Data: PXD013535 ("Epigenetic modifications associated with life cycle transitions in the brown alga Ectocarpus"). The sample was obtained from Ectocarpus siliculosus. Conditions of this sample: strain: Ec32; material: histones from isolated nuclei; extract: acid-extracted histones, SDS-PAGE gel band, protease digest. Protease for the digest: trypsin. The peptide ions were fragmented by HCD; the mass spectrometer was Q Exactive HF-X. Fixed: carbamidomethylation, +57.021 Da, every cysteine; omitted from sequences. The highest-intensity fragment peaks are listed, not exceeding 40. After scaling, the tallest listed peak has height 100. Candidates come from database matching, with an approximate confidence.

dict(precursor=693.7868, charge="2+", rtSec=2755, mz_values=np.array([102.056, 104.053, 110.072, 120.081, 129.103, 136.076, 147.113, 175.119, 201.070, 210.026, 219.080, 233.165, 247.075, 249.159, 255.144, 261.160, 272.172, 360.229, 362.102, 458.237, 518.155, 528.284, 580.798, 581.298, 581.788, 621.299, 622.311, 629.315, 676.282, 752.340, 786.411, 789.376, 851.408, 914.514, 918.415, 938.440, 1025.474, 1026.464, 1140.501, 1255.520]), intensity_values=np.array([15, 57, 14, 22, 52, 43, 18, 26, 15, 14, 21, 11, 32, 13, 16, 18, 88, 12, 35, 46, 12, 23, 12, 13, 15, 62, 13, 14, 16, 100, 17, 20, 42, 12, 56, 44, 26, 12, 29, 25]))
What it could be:
1. MDDSSVMYGEPR, probability 99%
Modifications: none; Monoisotopic mass: 1385.5592 Da; Mass error: -0.1 ppm; Bond coverage: 10 of 11; Protein's organism: Ectocarpus siliculosus; Neutral mass: 1385.559 Da; Residues the ladder does not order: G9-E10
Explained peaks: 175.119 = y1 +R, 272.172 = y2 +P, 458.237 = y4 +GE, 621.299 = y5 +Y, 752.340 = y6 +M, 851.408 = y7 +V, 938.440 = y8 +S, 1025.474 = y9 +S, 1140.501 = y10 +D, 1255.520 = y11 +D, 247.075 = b2 +MD, 362.102 = b3 +D, 255.144 = y2-NH3, 518.155 = b5-H2O, 219.080 = a2, 102.056 = immonium E, 104.053 = immonium M, 136.076 = immonium Y